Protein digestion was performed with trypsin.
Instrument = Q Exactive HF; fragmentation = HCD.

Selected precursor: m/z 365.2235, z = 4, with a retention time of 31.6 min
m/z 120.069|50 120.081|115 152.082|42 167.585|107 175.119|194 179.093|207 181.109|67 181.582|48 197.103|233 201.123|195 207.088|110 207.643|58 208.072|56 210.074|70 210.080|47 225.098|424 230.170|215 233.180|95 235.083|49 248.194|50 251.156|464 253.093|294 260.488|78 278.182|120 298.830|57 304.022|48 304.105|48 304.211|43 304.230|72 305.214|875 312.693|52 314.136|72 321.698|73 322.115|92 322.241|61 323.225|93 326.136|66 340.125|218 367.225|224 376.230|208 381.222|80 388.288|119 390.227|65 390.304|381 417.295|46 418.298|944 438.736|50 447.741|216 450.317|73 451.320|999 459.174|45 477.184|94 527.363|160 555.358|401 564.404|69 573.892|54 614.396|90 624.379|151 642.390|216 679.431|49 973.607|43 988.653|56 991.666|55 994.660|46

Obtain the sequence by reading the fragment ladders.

Precursor record: m/z 365.2235 | charge 4+ | neutral mass 1456.865 Da.

Start at 19.018 (water plus a proton) and follow the y series from the C-terminus:
y1 451.320: +432.302 = K(+304.21)
y2 564.404: +113.084 = L/I
y3 679.431: +115.027 = D
Remainder from the last y ion to MH+: 778.44 = a stretch that the mass alone does not identify

b series, N-terminal residue first, counted from a proton (1.007):
b1 418.298: +417.291 = L/I with the terminal +304.21
b2 555.358: +137.060 = H
b3 642.390: +87.032 = S

The complement of y 679.431 lies 137.06 from b 642.390: H

Matched to [+304.2071]-LHSHDIK[+304.2071], 1456.865 Da calc. The masses do not tell L from I, so that choice is not read from the ladders.

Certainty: high, 99%
Explained peaks:
451.320,y1
418.298,b1
305.214,intact tag
225.098,int(HS)
555.358,b2
390.304,a1
253.093,int(HD)
197.103,int(HS-CO)
340.125,int(SHD)
447.741,b5^2
642.390,b3
527.363,a2
624.379,b3-H2O
278.182,b2^2
207.088,int(HS-H2O)
477.184,int(HSHD)
322.115,int(SHD-H2O)
614.396,a3
381.222,b4-H2O^2
260.488,b4^3
321.698,b3^2
564.404,y2
390.227,b4^2
298.830,b5^3
312.693,b3-H2O^2
438.736,b5-H2O^2
679.431,y3